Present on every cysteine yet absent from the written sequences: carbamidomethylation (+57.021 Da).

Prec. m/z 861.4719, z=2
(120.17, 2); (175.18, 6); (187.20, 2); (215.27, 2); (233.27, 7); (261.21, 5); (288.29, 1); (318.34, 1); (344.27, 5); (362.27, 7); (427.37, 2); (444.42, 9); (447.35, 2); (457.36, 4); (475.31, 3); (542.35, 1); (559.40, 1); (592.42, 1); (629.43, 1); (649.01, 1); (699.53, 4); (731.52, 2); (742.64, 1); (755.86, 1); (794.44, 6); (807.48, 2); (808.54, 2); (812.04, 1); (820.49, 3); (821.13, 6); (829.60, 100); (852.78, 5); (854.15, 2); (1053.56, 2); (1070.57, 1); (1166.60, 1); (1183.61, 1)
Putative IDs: {"FITIINNM(ox)LSDIRR": "90%"}
Modifications: oxidation on M8; Formula: C75H128N22O22S; Mass error: -0.1 ppm; Cleavages seen: 6 of 13; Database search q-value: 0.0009; Order not shown by the fragments: F1-I2, I5-S10, I12-R13
Marked peaks:
175.18 → y1
233.27 → a2
261.21 → b2
344.27 → b3-H2O
362.27 → b3
444.42 → y3
457.36 → b4-H2O
475.31 → b4
559.40 → y4

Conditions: The sample: organism: Salmonella enterica serovar Typhimurium; material: cells; medium: M9CA medium with glucose. Proteolysis was carried out with trypsin. Run on Orbitrap Fusion Lumos. Expect fragment mass errors of up to 0.5 m/z.